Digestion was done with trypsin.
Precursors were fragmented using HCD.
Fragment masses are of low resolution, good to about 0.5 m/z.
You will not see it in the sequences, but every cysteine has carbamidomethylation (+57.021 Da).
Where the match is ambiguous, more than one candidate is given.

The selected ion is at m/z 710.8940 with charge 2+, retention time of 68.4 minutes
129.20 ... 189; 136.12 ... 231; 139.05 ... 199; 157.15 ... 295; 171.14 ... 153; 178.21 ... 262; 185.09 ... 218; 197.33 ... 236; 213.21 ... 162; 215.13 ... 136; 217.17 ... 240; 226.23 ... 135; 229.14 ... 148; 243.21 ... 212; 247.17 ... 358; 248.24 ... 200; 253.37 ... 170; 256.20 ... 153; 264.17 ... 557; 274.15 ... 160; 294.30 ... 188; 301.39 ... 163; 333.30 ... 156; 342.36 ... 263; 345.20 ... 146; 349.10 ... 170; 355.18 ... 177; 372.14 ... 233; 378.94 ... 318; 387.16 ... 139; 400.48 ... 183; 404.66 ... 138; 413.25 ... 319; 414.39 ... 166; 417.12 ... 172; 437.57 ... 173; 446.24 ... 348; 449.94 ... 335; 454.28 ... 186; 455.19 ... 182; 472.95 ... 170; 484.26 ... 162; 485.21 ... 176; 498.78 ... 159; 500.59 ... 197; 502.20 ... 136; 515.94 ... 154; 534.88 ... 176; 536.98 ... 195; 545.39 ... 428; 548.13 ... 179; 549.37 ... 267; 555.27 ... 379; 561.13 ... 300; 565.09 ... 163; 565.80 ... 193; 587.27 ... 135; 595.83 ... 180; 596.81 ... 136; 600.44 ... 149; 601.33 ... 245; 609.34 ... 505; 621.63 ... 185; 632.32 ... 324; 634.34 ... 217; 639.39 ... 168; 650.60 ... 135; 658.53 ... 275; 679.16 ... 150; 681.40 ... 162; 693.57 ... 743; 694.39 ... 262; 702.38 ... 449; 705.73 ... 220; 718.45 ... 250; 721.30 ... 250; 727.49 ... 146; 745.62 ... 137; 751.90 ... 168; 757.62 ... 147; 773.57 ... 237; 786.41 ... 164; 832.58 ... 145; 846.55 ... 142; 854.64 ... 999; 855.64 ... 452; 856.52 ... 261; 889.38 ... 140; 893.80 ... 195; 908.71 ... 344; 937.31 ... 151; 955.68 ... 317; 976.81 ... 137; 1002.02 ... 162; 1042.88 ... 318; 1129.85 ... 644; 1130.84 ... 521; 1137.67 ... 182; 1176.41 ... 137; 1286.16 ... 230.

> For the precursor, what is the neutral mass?
That works out to 1419.773 Da: (m/z − 1.00728) × 2.

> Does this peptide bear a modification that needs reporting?
No.

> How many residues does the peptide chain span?
Residues: 13.

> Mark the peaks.
y(3) at 333.30 | y(4) at 446.24 | y(5) at 545.39 | y(6) at 658.53 | y(7) at 757.62 | y(8) at 854.64 | y(9) at 955.68 | y(10) at 1042.88 | y(11) at 1129.85 | y(1)-H2O at 157.15 | b(2)-H2O at 274.15 | b(5)-H2O at 549.37 | a(2) at 264.17 | prec-H2O++ at 702.38 | imm. Y at 136.12 | y(8) isotope at 855.64 | y(11) isotope at 1130.84

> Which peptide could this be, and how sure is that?
QYSSTPVLVLSAR [almost certain]